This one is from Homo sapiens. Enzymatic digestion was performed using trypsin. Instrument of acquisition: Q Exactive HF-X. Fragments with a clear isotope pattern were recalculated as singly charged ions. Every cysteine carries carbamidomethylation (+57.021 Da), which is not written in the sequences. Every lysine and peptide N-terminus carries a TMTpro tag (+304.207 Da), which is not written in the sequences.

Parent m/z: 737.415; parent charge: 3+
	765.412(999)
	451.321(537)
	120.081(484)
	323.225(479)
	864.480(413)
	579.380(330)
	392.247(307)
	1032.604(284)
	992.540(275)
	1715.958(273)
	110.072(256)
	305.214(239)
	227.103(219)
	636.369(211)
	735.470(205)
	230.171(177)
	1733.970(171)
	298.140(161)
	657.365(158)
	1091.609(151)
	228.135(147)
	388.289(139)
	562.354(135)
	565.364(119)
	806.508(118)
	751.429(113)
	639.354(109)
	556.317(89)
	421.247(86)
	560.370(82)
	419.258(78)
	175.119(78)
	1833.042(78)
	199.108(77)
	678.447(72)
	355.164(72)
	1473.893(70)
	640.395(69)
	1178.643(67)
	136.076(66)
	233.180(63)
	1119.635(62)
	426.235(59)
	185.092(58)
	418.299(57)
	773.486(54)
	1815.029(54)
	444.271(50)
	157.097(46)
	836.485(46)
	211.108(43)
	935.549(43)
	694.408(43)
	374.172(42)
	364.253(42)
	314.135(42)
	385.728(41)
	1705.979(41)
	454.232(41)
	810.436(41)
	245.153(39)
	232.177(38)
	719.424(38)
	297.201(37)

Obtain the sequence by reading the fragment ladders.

The neutral mass of the precursor (m/z 737.415, 3+) is 2209.223 Da.

y series, C-terminal residue first, counted from water plus a proton (19.018):
y1 451.321: +432.303 = K(+304.21)
y2 579.380: +128.059 = Q
y3 678.447: +99.067 = V
y4 735.470: +57.023 = G
y5 806.508: +71.038 = A
y6 935.549: +129.041 = E
y7 1032.604: +97.055 = P
y8 1119.635: +87.031 = S
Last y -> MH+ (whole peptide): 1090.60 = residues left unassigned

b ions, from the N-terminus, starting at a proton (1.007):
b1 392.247: +391.240 = S with the terminal +304.21
b3 636.369: +244.122 = possibly F + P, or L/I + M
b4 765.412: +129.043 = E
b5 864.480: +99.068 = V
b6 992.540: +128.060 = Q
b7 1091.609: +99.069 = V
b8 1178.643: +87.034 = S

Reading, N- to C-terminus: S[244.122 Da]EVQVSPEAGVQK (unresolved stretches are given as masses).

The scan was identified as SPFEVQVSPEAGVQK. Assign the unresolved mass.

Gap 244.122 -> PF (244.121)
Total: 2209.224 Da calculated, 2209.223 Da from the precursor.

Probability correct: 99%
Fragment assignments: 120.081 immonium F; 157.097 internal GV; 185.092 internal SP; 199.108 internal PE-CO; 227.103 internal PE; 228.135 internal VQ; 298.140 internal PEA; 305.214 cleaved tag; 314.135 internal SPE; 355.164 internal PEAG; 364.253 a1; 374.172 internal PFE; 392.247 b1; 451.321 y1; 454.232 internal PEAGV; 562.354 y2-NH3; 579.380 y2; 636.369 b3; 678.447 y3; 735.470 y4; 765.412 b4; 806.508 y5; 836.485 a5; 864.480 b5; 935.549 y6; 992.540 b6; 1032.604 y7; 1091.609 b7; 1119.635 y8; 1178.643 b8